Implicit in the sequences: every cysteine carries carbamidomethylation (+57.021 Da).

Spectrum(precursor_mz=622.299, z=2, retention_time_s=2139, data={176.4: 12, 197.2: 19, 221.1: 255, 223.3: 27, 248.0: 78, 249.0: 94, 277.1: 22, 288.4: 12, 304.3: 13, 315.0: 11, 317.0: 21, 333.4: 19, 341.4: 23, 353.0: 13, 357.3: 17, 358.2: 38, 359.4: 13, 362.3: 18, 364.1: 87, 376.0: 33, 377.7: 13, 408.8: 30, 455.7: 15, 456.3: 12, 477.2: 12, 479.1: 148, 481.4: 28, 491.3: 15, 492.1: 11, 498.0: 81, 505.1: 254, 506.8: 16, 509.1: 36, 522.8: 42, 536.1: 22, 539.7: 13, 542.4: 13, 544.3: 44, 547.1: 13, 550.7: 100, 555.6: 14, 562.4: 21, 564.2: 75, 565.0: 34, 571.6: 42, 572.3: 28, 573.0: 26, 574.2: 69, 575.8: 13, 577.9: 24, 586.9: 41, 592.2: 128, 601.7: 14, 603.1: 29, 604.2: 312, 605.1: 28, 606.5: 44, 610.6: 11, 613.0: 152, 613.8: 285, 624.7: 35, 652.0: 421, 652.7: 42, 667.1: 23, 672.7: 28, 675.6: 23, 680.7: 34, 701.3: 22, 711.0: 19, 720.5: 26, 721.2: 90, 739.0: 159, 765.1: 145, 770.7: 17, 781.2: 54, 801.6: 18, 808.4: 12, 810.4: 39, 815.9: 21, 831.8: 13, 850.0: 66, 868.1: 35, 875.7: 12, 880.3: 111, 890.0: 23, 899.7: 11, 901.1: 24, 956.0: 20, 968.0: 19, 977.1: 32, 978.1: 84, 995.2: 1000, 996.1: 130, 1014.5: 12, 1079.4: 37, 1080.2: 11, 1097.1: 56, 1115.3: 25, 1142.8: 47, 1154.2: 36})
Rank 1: TFDDLFEQTK
Probability correct: 0.99
PTMs: none
Calculated monoisotopic mass: 1242.5768 Da
Matched intensity: 55%
Bond coverage: 7 of 9
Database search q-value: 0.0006
Protein's organism: Trichococcus patagoniensis
Fragment assignments: y2 248.0 | y3 376.0 | y4 505.1 | y5 652.0 | y6 765.1 | y7 880.3 | y8 995.2 | y8²⁺ 498.0 | b2 249.0 | b3 364.1 | b4 479.1 | b5 592.2 | b6 739.0 | b7 868.1 | b5-H2O 574.2 | b6-H2O 721.2 | b9-H2O 1079.4 | a2 221.1 | prec-H2O²⁺ 613.0

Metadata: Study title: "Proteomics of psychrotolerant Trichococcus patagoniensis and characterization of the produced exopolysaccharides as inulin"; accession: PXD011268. Material from Trichococcus patagoniensis was analysed. The sample: strain: DSM 18806T; material: cells; treatment: growth at 0 °C; extract: French press lysate, in-gel tryptic digest; fraction: gel slice c. enzyme=trypsin. The peptide ions were fragmented by CID; the mass spectrometer was LTQ Orbitrap. Expect fragment mass errors of up to 0.5 m/z.